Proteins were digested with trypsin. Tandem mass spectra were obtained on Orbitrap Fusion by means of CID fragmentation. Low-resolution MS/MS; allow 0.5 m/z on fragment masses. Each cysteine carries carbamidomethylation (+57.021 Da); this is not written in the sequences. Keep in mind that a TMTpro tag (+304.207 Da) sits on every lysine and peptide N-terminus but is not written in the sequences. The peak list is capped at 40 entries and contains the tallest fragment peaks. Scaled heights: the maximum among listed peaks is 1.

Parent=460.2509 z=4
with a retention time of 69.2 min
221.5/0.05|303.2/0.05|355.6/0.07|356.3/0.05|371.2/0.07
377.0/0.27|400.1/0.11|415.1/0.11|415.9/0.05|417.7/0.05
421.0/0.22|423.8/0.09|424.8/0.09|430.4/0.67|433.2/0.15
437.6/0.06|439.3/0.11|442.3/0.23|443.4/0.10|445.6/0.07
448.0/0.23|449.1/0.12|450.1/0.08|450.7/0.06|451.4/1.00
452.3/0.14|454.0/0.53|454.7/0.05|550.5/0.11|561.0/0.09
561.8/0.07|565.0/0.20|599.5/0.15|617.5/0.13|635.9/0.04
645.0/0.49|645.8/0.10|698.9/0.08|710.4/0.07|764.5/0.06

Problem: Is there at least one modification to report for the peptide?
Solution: No, there is none to report.

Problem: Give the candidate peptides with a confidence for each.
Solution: HYLGHTDCVK, probability 0.99

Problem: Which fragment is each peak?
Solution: 303.2 b2(2+), 430.4 b8(3+), 442.3 b1, 448.0 b5-H2O(2+), 451.4 y1, 452.3 y1+i, 550.5 y2, 561.0 y7(2+), 565.0 b7(2+), 617.5 y8(2+), 635.9 b8-H2O(2+), 645.0 b8(2+), 698.9 y9(2+), 710.4 y3

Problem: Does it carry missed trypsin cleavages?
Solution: There are none.

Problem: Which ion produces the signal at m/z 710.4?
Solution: For m/z 710.4, the assignment is y3: the last 3 residues (CVK), charge 1+.